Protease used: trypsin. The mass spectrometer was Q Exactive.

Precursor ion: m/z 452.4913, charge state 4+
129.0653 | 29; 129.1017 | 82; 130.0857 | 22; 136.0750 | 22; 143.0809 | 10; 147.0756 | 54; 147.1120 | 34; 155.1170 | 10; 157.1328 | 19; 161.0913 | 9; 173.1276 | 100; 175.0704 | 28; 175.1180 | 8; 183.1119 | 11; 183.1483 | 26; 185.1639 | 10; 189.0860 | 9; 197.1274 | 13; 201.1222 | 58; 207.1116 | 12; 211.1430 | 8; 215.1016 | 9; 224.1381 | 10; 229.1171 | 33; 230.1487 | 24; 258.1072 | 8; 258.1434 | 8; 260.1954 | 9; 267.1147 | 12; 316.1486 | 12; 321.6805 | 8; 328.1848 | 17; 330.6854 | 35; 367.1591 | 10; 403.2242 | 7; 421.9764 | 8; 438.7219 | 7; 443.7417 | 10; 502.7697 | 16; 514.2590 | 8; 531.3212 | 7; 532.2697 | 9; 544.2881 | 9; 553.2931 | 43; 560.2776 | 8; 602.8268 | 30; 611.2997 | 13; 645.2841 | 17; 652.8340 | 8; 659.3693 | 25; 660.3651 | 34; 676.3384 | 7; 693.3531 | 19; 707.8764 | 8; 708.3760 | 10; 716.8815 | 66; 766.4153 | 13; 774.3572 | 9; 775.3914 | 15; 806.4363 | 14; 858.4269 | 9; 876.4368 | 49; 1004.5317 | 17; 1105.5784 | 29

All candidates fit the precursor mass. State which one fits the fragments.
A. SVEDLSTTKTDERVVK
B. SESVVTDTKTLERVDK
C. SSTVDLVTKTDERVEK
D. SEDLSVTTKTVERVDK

C.

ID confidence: 0.99
Interpreted peaks: 173.13 -> TV-28 internal | 129.10 -> y1-18 | 716.88 -> y12(2+) | 201.12 -> TV internal | 147.08 -> a2 | 876.44 -> y7 | 553.29 -> y9(2+) | 330.69 -> y5(2+) | 660.37 -> y5 | 147.11 -> y1 | 229.12 -> DL internal | 602.83 -> y10(2+) | 1105.58 -> y9 | 175.07 -> b2 | 659.37 -> y11(2+) | 230.15 -> TK internal | 130.09 -> y1-17 | 328.18 -> VDL internal | 1004.53 -> y8 | 502.77 -> y8(2+) | 775.39 -> y6 | 766.42 -> y13(2+) | 316.15 -> TVD internal | 183.11 -> TV-18 internal | 708.38 -> y12-18(2+) iso1 | 858.43 -> y7-18 | 161.09 -> ST-28 internal | 215.10 -> VD internal | 544.29 -> y9-18(2+) | 189.09 -> ST internal | 258.11 -> b3-18 | 258.14 -> y2-18 | 321.68 -> y5-18(2+) | 514.26 -> ERVE internal | 707.88 -> y12-18(2+) | 531.32 -> y4 | 438.72 -> y7(2+)